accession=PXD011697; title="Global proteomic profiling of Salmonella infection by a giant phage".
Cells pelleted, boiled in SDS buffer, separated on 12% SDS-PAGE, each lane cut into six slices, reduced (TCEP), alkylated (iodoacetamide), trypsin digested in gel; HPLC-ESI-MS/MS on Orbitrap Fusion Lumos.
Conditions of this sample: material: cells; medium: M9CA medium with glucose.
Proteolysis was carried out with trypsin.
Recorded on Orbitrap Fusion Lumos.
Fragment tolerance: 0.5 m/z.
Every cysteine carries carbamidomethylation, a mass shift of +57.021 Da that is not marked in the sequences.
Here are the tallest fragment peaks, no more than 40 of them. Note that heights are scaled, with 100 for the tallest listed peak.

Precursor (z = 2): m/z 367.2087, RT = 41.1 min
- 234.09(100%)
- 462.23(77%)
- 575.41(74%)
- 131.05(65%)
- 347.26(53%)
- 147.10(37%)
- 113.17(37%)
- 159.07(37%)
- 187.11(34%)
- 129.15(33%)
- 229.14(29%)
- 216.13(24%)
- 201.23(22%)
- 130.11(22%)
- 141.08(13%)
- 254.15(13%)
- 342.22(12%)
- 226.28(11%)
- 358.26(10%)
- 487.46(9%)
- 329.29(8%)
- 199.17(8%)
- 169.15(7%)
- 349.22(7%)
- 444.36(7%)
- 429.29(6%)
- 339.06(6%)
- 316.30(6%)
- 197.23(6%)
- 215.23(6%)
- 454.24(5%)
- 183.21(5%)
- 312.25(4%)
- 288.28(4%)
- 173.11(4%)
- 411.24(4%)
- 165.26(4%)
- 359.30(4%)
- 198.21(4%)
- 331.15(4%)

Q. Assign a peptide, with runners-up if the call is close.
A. GTLDLSK
Chance of being right: 0.99
Other candidates: none found

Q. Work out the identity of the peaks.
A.
mz,ion
147.10,y1
234.09,y2
347.26,y3
462.23,y4
575.41,y5
288.28,y5 2+
159.07,b2
129.15,y1-H2O
216.13,y2-H2O
329.29,y3-H2O
141.08,b2-H2O
254.15,b3-H2O
131.05,a2
358.26,precursor-H2O 2+